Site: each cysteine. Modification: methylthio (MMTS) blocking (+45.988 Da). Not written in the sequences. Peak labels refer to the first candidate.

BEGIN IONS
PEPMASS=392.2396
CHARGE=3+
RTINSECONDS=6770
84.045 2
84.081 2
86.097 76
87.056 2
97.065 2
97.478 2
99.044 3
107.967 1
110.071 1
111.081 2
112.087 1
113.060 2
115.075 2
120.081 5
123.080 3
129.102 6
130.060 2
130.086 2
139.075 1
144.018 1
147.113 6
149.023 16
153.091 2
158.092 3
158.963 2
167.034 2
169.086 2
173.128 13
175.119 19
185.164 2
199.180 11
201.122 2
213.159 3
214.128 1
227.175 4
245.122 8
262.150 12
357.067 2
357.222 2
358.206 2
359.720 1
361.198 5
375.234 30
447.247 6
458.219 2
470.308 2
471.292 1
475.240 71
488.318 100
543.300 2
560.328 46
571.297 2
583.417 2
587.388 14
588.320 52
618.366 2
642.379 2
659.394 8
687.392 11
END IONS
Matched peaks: 175.119 (y1), 262.150 (y2), 375.234 (y3), 488.318 (y4), 587.388 (y5), 214.128 (b2), 361.198 (b3), 475.240 (b4), 588.320 (b5), 687.392 (b6), 158.092 (y1-NH3), 245.122 (y2-NH3), 357.222 (y3-H2O), 358.206 (y3-NH3), 470.308 (y4-H2O), 471.292 (y4-NH3), 571.297 (b5-NH3), 447.247 (a4), 560.328 (a5), 659.394 (a6), 173.128 (int IS-CO), 185.164 (int LV-CO), 199.180 (int LI-CO), 201.122 (int IS), 213.159 (int LV), 227.175 (int LI), 86.097 (L/I immonium), 87.056 (N immonium), 112.087 (R-NH3 immonium), 120.081 (F immonium)
Peptide matches:
1. RGFNLVLISR (confident)
Formula: C53H91N17O13; Calculated mass: 1173.6982 Da; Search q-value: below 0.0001; Protein: Very-long-chain 3-oxoacyl-CoA reductase (IFA38, P38286); Position in protein: 85-94

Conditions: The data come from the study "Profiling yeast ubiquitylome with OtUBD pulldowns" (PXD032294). The sample comes from Saccharomyces cerevisiae. Yeast grown in YPD to mid-log phase and lysed by cryogrinding with NEM. Lysate was native or urea-denatured, then pulled down with OtUBD or control resin and eluted with glycine pH 2.5. Proteins were MMTS-alkylated, trypsin-digested and analysed by LC-MS/MS on a Q Exactive. Conditions of this sample: material: whole cell lysate, affinity pulldown eluate; medium: YPD; time: mid-exponential phase. Enzyme used for proteolysis: trypsin. Instrument: Q Exactive.